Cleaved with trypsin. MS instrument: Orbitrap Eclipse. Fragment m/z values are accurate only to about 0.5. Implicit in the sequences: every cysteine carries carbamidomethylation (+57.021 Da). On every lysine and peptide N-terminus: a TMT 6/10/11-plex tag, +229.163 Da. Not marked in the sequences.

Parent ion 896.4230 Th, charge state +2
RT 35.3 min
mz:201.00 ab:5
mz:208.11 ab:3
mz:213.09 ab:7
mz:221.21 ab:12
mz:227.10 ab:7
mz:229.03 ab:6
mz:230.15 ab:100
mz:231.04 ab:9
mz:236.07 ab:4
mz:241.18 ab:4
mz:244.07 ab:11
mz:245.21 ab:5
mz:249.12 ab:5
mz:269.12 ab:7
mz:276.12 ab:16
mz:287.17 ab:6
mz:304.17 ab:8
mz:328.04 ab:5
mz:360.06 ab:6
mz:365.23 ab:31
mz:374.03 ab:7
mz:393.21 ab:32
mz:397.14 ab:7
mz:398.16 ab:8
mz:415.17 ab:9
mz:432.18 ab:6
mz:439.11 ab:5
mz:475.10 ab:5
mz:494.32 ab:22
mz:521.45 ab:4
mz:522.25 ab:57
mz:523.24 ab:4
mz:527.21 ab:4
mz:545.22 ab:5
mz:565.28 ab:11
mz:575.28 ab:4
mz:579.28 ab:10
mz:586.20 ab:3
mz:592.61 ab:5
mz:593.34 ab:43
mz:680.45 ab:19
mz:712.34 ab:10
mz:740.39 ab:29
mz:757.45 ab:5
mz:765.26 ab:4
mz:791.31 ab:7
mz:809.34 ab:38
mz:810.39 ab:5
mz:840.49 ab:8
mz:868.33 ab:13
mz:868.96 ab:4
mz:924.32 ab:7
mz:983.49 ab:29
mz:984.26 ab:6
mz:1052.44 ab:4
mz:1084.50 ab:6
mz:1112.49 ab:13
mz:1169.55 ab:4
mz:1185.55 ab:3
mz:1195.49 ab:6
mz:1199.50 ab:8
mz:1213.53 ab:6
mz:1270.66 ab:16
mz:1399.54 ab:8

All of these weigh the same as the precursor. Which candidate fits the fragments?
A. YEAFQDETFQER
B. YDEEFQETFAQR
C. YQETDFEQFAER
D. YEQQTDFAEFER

Which one? A, YEAFQDETFQER. For the b and y ions, the match counts are 19 for A, 4 for B, 6 for C and 5 for D.

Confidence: 0.99
Assignments: 522.25: b2; 593.34: b3; 809.34: y6; 393.21: b1; 365.23: a1; 983.49: b6; 740.39: b4; 494.32: a2; 680.45: y5; 1270.66: y10; 1112.49: b7; 868.33: b5; 565.28: a3; 579.28: y4; 712.34: a4; 415.17: y3-NH3; 1399.54: y11; 304.17: y2; 840.49: a5; 1199.50: y9; 924.32: y7; 791.31: y6-H2O; 432.18: y3; 1213.53: b8; 1195.49: b8-H2O; 1084.50: a7; 287.17: y2-NH3; 810.39: y6 isotope; 1052.44: y8; 523.24: b2 isotope; 575.28: b3-H2O; 1185.55: a8